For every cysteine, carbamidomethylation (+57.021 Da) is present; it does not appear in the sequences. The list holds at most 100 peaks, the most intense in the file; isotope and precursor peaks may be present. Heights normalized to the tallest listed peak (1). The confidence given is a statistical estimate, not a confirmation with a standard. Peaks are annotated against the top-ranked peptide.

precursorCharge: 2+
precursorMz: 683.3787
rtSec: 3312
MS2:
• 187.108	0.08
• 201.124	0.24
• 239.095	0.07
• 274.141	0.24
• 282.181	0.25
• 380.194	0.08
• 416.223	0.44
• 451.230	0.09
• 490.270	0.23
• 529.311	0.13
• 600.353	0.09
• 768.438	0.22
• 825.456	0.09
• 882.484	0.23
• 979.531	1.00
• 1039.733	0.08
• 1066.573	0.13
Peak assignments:
m/z 416.223: y4+
m/z 529.311: y5+ +L
m/z 600.353: y6+ +A
m/z 768.438: y8+ +PA
m/z 825.456: y9+ +G
m/z 882.484: y10+ +G
m/z 979.531: y11+ +P
m/z 490.270: y11++
m/z 1066.573: y12+ +S
m/z 201.124: b2+ +IS
m/z 282.181: b3-H2O+
m/z 187.108: int. SV
m/z 274.141: int. SVS
m/z 380.194: int. PGGPA
m/z 451.230: int. PGGPAA
Top candidate: ISVSPGGPAALPSGR
ID confidence: 0.99
Modifications: none | Explained intensity: 96% | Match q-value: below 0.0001 | Observed mass: 1364.743 Da | Residues the ladder does not order: I1-S2, P8-A9, P12-R15

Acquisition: The material is from Microbacterium sp. The sample: strain: Viu2A. Peptides were generated by digestion with trypsin. Spectra were acquired on Q Exactive HF.